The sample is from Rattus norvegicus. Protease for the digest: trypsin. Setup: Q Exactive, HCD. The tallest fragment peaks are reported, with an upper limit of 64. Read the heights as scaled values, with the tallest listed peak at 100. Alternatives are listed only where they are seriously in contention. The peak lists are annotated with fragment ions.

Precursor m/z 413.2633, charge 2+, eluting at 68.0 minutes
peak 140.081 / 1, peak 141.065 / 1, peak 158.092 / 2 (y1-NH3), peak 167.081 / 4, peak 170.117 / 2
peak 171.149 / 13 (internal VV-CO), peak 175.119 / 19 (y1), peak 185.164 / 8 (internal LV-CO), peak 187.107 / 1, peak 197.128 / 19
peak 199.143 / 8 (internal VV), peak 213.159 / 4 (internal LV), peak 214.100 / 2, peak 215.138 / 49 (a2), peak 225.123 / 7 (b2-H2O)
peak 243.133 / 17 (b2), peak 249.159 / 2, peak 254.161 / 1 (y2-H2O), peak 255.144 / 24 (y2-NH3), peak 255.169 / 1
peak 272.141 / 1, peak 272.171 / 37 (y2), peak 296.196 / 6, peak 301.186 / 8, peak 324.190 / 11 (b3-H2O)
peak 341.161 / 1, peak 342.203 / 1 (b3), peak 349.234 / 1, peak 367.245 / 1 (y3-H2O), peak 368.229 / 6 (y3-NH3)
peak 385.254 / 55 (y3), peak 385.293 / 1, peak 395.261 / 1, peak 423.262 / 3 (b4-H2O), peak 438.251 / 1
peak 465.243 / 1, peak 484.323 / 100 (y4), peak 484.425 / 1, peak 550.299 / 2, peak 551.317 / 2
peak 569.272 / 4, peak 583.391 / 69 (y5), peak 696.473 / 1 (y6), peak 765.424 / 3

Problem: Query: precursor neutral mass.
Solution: The calculation (m/z − 1.00728) × 2 returns 824.512 Da.

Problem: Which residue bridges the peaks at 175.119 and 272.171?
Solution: Peak-to-peak difference 97.052; matches proline (P), residue mass 97.053.

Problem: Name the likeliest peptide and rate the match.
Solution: ELVVLPR (high)

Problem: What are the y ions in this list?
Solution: y1, y2, y3, y4, y5 and y6.

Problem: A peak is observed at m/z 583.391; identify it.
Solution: The peak at m/z 583.391 is assigned to y5, which represents the last 5 residues (VVLPR), charge 1+.

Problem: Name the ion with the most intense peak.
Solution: m/z: 484.323 | Ion: y4 | Description: the last 4 residues (VLPR), charge 1+

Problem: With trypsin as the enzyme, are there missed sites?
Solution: Zero.